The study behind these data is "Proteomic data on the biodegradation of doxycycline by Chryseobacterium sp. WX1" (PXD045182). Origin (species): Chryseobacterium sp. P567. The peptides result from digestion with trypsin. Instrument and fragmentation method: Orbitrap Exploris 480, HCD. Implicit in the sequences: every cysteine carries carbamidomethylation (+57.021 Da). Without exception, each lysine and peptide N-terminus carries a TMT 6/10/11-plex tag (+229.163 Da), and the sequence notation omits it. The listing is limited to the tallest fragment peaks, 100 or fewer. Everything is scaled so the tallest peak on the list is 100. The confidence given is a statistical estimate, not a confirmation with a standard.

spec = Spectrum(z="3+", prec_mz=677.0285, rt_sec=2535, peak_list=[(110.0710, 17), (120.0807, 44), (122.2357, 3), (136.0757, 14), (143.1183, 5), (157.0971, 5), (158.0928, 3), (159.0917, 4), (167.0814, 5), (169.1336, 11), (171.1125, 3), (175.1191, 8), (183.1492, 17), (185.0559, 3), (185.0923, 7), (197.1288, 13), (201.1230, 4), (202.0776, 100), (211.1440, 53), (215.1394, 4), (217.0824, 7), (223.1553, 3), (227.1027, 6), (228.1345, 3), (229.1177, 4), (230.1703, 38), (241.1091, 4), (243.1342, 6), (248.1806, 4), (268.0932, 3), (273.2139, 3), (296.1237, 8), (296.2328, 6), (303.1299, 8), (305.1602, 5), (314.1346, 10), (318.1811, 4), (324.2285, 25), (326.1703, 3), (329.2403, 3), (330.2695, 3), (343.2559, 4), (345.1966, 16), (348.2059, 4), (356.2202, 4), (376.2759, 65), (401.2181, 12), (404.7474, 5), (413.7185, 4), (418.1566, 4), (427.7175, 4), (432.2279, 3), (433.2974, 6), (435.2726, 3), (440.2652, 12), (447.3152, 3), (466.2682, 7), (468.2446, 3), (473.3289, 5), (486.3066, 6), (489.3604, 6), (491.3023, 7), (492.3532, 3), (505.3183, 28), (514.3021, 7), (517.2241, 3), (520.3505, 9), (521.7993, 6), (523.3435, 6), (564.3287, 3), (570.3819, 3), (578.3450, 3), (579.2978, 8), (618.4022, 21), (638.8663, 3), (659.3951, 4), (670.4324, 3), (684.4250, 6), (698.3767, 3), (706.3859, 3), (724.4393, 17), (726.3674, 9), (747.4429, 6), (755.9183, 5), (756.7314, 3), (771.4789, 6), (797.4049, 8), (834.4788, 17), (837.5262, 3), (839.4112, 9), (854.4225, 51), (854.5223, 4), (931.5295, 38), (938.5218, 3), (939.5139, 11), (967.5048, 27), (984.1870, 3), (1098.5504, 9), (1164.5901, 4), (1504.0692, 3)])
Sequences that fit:
- N[+0.9840]SFFAGLMPSEIEK	0.99
Molecular formula: C87[13C]8H147N17[15N]2O27S | Calculated monoisotopic mass: 2028.0644 Da | Matched intensity: 42% | Backbone bonds with an ion: 13 of 13 | Measured neutral mass: 2028.064 Da | Order not shown by the fragments: none
Fragment assignments: 120.0807 [imm(F)] | 230.1703 [whole tag] | 296.1237 [internal-PSE-H2O] | 314.1346 [internal-PSE] | 345.1966 [b1] | 376.2759 [y1] | 432.2279 [b2] | 466.2682 [y6^2] | 505.3183 [y2] | 579.2978 [b3] | 618.4022 [y3] | 726.3674 [b4] | 747.4429 [y4] | 797.4049 [b5] | 834.4788 [y5] | 854.4225 [b6] | 931.5295 [y6] | 939.5139 [a7] | 967.5048 [b7] | 1098.5504 [b8]